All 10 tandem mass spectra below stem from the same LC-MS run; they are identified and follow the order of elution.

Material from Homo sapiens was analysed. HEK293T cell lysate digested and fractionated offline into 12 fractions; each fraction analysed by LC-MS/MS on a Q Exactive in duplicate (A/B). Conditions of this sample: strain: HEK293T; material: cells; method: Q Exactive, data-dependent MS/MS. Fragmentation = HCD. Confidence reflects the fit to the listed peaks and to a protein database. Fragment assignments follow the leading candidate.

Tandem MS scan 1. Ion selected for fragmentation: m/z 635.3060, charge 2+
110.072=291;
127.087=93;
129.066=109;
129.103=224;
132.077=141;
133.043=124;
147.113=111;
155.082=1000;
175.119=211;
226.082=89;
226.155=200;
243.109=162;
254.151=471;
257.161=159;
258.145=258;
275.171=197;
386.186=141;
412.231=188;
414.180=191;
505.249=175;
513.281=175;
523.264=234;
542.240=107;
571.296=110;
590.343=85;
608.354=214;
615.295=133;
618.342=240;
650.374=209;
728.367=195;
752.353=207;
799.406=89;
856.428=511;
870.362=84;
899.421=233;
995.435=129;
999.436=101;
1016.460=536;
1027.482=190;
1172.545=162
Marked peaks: 147.113 y1, 275.171 y2, 412.231 y3, 513.281 y4, 728.367 y6, 799.406 y7, 856.428 y8, 1016.460 y9, 1172.545 y11, 155.082 b2, 254.151 b3, 414.180 b4, 542.240 b6, 995.435 b10, 129.103 y1-H2O, 257.161 y2-H2O, 258.145 y2-NH3, 999.436 y9-NH3, 127.087 a2, 226.155 a3, 386.186 a4, 129.066 internal GA, 110.072 Imm-H, 133.043 Imm-C(cam)
Candidate sequences:
- PGVC(cam)GASQTHQK (prob. 99%)

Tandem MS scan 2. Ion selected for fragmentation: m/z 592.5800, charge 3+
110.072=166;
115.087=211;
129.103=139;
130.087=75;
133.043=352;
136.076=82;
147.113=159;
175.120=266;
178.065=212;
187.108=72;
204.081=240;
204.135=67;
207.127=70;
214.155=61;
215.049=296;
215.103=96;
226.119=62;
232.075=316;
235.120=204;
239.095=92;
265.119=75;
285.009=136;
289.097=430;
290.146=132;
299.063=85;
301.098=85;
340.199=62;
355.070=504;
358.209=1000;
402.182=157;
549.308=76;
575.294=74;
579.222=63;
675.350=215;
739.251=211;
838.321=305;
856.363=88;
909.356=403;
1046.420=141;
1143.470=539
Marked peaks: 175.120 y1, 290.146 y2, 579.222 y4, 739.251 y5, 838.321 y6, 909.356 y7, 1046.420 y8, 1143.470 y9, 232.075 b2, 204.081 a2, 402.182 internal C(cam)QL, 110.072 Imm-H, 133.043 Imm-C(cam)
Candidate sequences:
- AC(cam)C(cam)QLPHAVC(cam)C(cam)EDR (prob. 90%)

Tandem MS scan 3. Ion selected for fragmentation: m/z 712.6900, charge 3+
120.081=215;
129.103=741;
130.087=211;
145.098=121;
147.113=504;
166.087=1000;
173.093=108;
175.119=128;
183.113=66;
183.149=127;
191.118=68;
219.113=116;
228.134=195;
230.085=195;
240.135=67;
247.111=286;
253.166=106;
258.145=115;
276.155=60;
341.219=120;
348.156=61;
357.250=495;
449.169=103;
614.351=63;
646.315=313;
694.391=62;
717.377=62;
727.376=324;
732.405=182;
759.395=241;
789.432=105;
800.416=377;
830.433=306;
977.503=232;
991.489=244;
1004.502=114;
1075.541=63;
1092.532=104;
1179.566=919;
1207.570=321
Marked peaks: 147.113 y1, 646.315 y5, 759.395 y6, 830.433 y7, 977.503 y8, 1092.532 y9, 1179.566 y10, 727.376 b6, 129.103 y1-H2O, 130.087 y1-NH3, 258.145 y2-NH3, 120.081 Imm-F
Candidate sequences:
- (ac)-EGLTQRVMSDFAINQEQK (prob. 90%)

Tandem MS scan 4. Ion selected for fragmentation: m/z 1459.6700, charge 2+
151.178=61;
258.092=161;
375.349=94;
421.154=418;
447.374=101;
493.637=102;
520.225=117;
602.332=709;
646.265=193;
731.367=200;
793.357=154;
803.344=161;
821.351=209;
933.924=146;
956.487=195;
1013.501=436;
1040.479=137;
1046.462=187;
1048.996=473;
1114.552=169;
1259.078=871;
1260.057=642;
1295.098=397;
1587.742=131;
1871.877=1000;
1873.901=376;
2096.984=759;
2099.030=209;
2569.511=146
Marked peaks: 602.332 y6, 731.367 y7, 956.487 y9, 1013.501 y10, 1114.552 y11, 1871.877 y19, 2096.984 y22, 1048.996 y22^2+, 1259.078 y25^2+, 821.351 b7, 1046.462 b10, 1040.479 y22-NH3^2+, 803.344 b7-H2O, 793.357 a7, 258.092 internal PC(cam), 421.154 internal PC(cam)Y, 646.265 internal PC(cam)YPGA
Candidate sequences:
- VTEAPC(cam)YPGAPSTEASGQTGPQEPTSARA selected as M+1 (prob. 90%)

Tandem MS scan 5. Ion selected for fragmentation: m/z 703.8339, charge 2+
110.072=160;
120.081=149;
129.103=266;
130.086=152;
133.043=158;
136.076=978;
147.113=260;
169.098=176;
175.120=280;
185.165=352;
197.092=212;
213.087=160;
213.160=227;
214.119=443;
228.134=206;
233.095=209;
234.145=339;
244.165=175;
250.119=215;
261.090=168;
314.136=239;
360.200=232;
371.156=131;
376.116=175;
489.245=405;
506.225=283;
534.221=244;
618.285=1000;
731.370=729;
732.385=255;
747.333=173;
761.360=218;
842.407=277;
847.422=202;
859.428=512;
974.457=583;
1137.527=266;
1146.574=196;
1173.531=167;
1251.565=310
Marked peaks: 175.120 y1, 360.200 y3, 489.245 y4, 618.285 y5, 731.370 y6, 859.428 y7, 974.457 y8, 1137.527 y9, 1251.565 y10, 842.407 y7-NH3, 136.076 Imm-Y
Candidate sequences:
- (ac)-INYDQLEENAR (prob. 99%)

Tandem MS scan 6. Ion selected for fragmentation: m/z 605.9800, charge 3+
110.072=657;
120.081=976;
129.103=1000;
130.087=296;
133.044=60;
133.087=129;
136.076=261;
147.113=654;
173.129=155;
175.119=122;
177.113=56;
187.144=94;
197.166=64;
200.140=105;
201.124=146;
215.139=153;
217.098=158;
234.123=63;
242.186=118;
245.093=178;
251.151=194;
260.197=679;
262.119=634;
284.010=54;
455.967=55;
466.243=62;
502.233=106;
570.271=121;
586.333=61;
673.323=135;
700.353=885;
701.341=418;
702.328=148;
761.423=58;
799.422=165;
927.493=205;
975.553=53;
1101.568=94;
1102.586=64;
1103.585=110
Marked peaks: 466.243 y3, 700.353 y5, 799.422 y6, 927.493 y7, 262.119 b2, 245.093 b2-NH3, 234.123 a2, 187.144 internal LT-CO, 215.139 internal LT, 110.072 Imm-H, 120.081 Imm-F, 136.076 Imm-Y
Candidate sequences:
- FNLTGLNEQVPHYRQ (prob. 90%)

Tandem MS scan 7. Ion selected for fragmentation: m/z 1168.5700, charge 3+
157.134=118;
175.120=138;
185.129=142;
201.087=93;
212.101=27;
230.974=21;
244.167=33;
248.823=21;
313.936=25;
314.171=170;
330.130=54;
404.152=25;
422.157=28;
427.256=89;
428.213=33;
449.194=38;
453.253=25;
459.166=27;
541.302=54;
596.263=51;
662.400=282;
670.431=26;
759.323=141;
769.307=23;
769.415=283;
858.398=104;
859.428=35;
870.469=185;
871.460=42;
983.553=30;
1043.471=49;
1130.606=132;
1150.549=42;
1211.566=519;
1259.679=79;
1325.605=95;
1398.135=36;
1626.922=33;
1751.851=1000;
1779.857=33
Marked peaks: 175.120 y1, 449.194 y3, 596.263 y4, 759.323 y5, 858.398 y6, 1043.471 y8, 1211.566 y10, 1325.605 y11, 1751.851 y15, 157.134 internal AI-CO, 185.129 internal AI, 201.087 internal EA, 314.171 internal AIE, 427.256 internal AIEL
Candidate sequences:
- MKVEN(deam)FEAAVHFYGKAIELNPANAVYFC(cam)NR (prob. 85%)

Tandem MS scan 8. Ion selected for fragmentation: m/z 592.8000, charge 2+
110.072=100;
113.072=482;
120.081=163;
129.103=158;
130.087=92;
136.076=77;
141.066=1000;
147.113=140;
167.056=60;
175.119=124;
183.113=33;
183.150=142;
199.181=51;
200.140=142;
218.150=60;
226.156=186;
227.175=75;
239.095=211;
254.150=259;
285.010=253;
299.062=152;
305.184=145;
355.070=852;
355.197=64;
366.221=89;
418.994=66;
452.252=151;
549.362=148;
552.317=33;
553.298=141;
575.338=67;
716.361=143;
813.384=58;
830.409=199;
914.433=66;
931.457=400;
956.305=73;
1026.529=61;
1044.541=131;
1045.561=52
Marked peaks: 147.113 y1, 305.184 y3, 452.252 y4, 553.298 y5, 716.361 y6, 830.409 y7, 931.457 y8, 1044.541 y9, 141.066 b1, 254.150 b2, 355.197 b3, 129.103 y1-H2O, 130.087 y1-NH3, 813.384 y7-NH3, 914.433 y8-NH3, 1026.529 y9-H2O, 113.072 a1, 226.156 a2, 120.081 Imm-F, 136.076 Imm-Y
Candidate sequences:
- (carb)-PLTNYTFGTK (prob. 99%)

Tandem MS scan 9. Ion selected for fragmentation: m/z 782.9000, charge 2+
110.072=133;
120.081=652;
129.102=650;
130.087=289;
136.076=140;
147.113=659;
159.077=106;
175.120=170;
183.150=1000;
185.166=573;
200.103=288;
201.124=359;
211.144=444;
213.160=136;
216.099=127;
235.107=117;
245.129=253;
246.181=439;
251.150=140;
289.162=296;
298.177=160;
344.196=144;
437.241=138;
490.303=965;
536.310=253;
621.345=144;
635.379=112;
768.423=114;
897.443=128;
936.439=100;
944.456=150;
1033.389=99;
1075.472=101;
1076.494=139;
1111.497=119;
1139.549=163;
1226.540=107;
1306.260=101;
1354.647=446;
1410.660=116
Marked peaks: 147.113 y1, 246.181 y2, 490.303 y4, 621.345 y5, 1139.549 y9, 1354.647 y11, 211.144 b2, 298.177 b3, 944.456 b8, 129.102 y1-H2O, 130.087 y1-NH3, 183.150 a2, 201.124 internal LS, 216.099 internal SQ, 245.129 internal PF, 344.196 internal PFV, 120.081 Imm-F
Candidate sequences:
- PLSQNQEFMPFVK (prob. 99%)

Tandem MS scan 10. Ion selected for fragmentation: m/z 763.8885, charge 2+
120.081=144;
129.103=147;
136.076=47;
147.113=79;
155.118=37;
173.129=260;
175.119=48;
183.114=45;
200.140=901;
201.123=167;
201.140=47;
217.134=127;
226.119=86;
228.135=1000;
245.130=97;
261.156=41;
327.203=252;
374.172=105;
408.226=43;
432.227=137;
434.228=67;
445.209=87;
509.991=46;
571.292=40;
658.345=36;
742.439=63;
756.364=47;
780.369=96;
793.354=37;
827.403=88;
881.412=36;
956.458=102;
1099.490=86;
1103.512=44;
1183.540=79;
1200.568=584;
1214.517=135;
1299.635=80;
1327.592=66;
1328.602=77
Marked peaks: 147.113 y1, 261.156 y2, 408.226 y3, 571.292 y4, 756.364 y6, 827.403 y7, 956.458 y8, 1103.512 y9, 1200.568 y10, 1299.635 y11, 228.135 b2, 327.203 b3, 129.103 y1-H2O, 1183.540 y10-NH3, 200.140 a2, 217.134 internal PF-CO, 245.130 internal PF, 374.172 internal PFE, 445.209 internal PFEA, 120.081 Imm-F, 136.076 Imm-Y
Candidate sequences:
- NIVPFEAGQYFNK (prob. 99%)